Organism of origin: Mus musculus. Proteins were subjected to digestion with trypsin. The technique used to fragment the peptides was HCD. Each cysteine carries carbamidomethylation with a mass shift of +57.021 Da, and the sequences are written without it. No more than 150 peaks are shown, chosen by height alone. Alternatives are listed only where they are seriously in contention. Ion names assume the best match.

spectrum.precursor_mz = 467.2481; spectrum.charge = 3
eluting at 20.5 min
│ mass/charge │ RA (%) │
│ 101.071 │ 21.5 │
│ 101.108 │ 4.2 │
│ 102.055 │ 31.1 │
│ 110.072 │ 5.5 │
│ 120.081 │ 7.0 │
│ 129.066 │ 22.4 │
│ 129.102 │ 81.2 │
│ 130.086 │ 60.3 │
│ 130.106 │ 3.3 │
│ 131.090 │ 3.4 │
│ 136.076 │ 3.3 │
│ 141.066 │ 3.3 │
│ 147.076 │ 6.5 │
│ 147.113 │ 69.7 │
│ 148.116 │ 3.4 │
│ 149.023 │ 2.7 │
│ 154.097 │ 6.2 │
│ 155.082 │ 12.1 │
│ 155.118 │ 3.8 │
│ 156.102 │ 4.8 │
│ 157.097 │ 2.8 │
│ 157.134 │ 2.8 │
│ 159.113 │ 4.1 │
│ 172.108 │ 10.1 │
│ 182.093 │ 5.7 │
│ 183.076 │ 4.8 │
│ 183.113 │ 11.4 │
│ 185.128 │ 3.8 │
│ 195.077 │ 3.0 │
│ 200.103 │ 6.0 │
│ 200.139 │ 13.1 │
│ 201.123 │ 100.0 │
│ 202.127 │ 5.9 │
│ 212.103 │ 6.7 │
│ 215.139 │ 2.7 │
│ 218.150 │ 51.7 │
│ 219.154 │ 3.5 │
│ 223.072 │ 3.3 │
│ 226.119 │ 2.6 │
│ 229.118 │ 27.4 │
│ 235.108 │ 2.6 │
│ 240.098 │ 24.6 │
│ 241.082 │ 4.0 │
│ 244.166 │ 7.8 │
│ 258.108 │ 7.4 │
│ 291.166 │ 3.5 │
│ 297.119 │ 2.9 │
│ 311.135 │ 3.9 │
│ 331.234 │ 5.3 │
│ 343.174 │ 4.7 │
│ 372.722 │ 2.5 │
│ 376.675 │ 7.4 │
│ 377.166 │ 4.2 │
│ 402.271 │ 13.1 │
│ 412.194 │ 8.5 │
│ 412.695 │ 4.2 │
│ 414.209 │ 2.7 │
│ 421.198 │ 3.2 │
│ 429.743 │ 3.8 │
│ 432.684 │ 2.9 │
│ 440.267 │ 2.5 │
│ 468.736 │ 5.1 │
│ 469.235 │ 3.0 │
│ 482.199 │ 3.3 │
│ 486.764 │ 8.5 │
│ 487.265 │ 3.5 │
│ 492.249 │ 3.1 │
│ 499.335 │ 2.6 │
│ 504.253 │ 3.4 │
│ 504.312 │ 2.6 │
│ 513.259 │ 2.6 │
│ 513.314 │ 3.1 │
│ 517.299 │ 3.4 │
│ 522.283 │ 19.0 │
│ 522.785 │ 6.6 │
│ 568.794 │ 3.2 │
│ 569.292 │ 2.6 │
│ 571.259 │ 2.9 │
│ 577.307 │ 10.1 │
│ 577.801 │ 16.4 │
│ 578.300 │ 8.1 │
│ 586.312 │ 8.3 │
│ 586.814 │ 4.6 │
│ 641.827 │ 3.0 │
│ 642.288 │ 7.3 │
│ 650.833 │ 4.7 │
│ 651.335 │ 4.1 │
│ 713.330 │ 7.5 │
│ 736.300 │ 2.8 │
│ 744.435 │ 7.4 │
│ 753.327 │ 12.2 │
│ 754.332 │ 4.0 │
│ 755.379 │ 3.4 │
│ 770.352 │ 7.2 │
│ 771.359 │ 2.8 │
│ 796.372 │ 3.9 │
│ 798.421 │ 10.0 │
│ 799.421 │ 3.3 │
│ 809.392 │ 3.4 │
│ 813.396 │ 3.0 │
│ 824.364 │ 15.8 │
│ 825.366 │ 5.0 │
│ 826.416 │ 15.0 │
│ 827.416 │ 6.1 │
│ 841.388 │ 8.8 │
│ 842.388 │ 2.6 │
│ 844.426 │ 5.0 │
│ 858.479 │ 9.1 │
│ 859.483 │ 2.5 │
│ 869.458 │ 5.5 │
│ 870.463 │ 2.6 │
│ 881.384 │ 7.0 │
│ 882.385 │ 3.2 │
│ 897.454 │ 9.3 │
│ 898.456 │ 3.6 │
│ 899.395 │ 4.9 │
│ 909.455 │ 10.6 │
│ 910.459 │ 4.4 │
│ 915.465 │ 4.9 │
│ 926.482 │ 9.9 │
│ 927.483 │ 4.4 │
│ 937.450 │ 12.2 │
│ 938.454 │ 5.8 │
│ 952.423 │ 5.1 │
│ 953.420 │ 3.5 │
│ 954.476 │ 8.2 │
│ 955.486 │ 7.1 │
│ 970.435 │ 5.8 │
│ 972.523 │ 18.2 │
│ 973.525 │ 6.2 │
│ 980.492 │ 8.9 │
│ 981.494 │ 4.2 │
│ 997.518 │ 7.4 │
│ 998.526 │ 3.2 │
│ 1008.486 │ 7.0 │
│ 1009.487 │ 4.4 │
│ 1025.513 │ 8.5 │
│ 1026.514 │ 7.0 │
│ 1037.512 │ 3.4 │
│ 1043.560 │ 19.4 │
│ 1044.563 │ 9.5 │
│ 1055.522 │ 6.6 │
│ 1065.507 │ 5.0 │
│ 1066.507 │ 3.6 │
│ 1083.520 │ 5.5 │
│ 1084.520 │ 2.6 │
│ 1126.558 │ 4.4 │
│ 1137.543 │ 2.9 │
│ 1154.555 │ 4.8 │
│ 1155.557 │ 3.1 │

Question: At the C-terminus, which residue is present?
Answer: Lysine, K.

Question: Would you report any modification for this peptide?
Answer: No.

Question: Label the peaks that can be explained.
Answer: 147.113 = y1 +K | 218.150 = y2 +A | 331.234 = y3 +L | 402.271 = y4 +A | 517.299 = y5 +D | 744.435 = y7 +AR | 372.722 = y7(2+) | 858.479 = y8 +N | 429.743 = y8(2+) | 972.523 = y9 +N | 486.764 = y9(2+) | 1043.560 = y10 +A | 522.283 = y10(2+) | 586.312 = y11(2+) +Q | 650.833 = y12(2+) +E | 229.118 = b2 +VE | 129.102 = y1-18 | 130.086 = y1-17 | 200.139 = y2-18 | 577.307 = y11-18(2+) | 577.801 = y11-17(2+) | 641.827 = y12-18(2+) | 201.123 = a2 | 157.134 = AL-28 internal | 172.108 = QA-28 internal | 185.128 = AL internal | 200.103 = QA internal | 240.098 = EQ-18 internal | 258.108 = EQ internal | 343.174 = ARD internal | 414.209 = ARDA internal | 101.071 = Q immonium | 101.108 = K immonium | 102.055 = E immonium | 130.106 = y1-18 isotope | 131.090 = y1-17 isotope | 148.116 = y1 isotope | 202.127 = a2 isotope | 219.154 = y2 isotope | 487.265 = y9(2+) isotope | 522.785 = y10(2+) isotope | 578.300 = y11-17(2+) isotope | 586.814 = y11(2+) isotope | 651.335 = y12(2+) isotope | 859.483 = y8 isotope | 973.525 = y9 isotope | 1044.563 = y10 isotope

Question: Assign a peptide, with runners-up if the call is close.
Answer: VEQANNARDALAK
Probability correct: 99%